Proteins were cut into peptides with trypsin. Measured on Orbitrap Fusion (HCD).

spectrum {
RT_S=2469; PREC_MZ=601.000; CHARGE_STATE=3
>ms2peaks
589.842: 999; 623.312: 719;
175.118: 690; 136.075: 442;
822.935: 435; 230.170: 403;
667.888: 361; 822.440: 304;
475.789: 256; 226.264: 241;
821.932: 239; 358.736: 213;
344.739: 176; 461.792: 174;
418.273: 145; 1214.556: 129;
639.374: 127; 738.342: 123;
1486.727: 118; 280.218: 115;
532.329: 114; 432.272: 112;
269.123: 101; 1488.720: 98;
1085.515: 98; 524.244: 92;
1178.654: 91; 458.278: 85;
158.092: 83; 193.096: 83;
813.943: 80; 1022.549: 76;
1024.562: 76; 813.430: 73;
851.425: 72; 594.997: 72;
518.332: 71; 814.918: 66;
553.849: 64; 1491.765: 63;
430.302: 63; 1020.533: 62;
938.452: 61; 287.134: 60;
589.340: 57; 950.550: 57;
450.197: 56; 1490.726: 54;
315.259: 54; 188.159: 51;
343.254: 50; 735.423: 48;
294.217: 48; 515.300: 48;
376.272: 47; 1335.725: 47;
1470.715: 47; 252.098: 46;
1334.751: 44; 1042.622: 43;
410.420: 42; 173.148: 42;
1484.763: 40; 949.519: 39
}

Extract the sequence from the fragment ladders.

The neutral mass calculated from the precursor m/z 601.000 and charge 3+ is 1799.978 Da.

y-ion series, C-terminus onward, starting at 19.018 (water plus a proton):
y1 175.118: +156.100 = R
y? 524.244: +349.126 = possibly W + Y (order not shown)
y? 623.312: +99.068 = V
y? 738.342: +115.030 = D
y? 851.425: +113.083 = L/I
y? 938.452: +87.027 = S
y? 1085.515: +147.063 = F
y? 1214.556: +129.041 = E
From the final y ion to the full peptide (MH+): 586.43 = K(+229.16) with the terminal +229.16

The steps fix [TMT6plex]-K[TMT6plex]EFSLDV[349.126 Da]R, where a mass stands for residues that they leave open. L is written for L/I.

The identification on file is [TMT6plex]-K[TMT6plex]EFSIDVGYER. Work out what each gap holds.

The gap of 349.126 is GYE, calculated 349.127.
Peptide mass: 1799.982 Da (calculated).

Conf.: confident
Peak identities: 589.842 b6 2+, 623.312 y5, 175.118 y1, 136.075 Y immonium, 230.170 tag ion, 667.888 b8 2+, 475.789 b4 2+, 358.736 b2 2+, 1214.556 y10, 639.374 b7 2+, 738.342 y6, 532.329 b5 2+, 432.272 b3 2+, 1085.515 y9, 524.244 y4, 158.092 y1-NH3, 813.943 b10 2+, 851.425 y7, 594.997 prec-H2O 3+, 938.452 y8, 287.134 y2-NH3, 450.197 y3-NH3, 294.217 b1 2+, 1334.751 b8